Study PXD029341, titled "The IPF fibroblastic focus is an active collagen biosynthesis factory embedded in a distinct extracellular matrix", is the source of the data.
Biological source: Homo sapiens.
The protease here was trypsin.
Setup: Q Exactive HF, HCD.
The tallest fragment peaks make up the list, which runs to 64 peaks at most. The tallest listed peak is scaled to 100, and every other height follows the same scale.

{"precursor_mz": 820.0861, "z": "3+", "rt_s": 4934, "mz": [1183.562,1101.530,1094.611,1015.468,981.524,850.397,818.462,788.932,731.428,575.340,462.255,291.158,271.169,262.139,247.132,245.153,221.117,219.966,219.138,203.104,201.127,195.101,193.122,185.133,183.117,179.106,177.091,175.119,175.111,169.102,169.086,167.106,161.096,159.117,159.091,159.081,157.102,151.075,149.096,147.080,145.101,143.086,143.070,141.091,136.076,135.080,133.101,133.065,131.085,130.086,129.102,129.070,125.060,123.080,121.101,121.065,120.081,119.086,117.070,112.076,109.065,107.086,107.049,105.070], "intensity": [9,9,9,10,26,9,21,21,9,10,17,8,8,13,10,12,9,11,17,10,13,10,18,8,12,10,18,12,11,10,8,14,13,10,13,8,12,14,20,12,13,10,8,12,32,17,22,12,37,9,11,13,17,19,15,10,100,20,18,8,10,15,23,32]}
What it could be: {"TTPPVLDSDGSFFLYSRLTVDK": "highly likely"}
PTMs: none
Monoisotopic mass: 2457.2428 Da
Precursor error: -2.6 ppm
Bonds covered: 8 of 21
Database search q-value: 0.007
From protein: Immunoglobulin heavy constant gamma 4 (IGHG4, P01861)
Precursor neutral mass: 2457.236 Da
What each peak is: 262.139 y2+, 462.255 y4+, 575.340 y5+, 731.428 y6+, 818.462 y7+, 981.524 y8+, 1094.611 y9+, 203.104 b2+, 129.102 y1-H2O+, 130.086 y1-NH3+, 175.111 a2+, 120.081 imm(F), 136.076 imm(Y)